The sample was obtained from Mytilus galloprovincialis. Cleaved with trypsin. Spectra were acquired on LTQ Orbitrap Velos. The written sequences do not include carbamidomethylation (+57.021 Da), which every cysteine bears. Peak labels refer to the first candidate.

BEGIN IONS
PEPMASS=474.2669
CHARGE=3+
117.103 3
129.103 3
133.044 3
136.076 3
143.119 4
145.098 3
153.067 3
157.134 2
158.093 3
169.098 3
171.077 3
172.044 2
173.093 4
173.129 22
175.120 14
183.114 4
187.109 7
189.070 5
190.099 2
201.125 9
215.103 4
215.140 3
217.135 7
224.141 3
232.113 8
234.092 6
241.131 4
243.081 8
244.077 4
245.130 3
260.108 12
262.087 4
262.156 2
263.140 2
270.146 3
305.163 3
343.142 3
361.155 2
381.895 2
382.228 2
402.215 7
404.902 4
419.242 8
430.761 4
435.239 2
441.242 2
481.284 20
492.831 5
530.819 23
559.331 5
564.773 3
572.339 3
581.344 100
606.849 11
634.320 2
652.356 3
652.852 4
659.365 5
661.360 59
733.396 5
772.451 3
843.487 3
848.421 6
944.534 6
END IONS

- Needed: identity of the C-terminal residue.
  R, that is, arginine.

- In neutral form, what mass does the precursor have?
  In daltons, 1419.779, from (m/z − 1.00728) × 3.

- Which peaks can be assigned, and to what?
  y1 +R (175.120), y3 +PF (419.242), y7^2 (430.761), y8^2 +T (481.284), y9^2 +V (530.819), y10^2 +T (581.344), y11^2 +C (661.360), y11^3 (441.242), b2 +VC (260.108), b3 +T (361.155), y1-17 (158.093), y2-17 (305.163), y3-17 (402.215), y5-17 (659.365), y6-17 (772.451), y7-17 (843.487), y8-17 (944.534), y10-18^2 (572.339), y11-18^2 (652.356), y11-17^2 (652.852), b3-18 (343.142), a2 (232.113), int. TA-28 (145.098), int. TA (173.093), int. TV-28 (173.129), int. TV-18 (183.114), int. TV (201.125), int. LT (215.140), int. PF-28 (217.135), int. CT-28 (234.092), int. CT-18 (244.077), int. PF (245.130), int. CT (262.087), immonium C(cam) (133.044)

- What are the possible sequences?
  {"VCTVTALTRPFR": "99%"}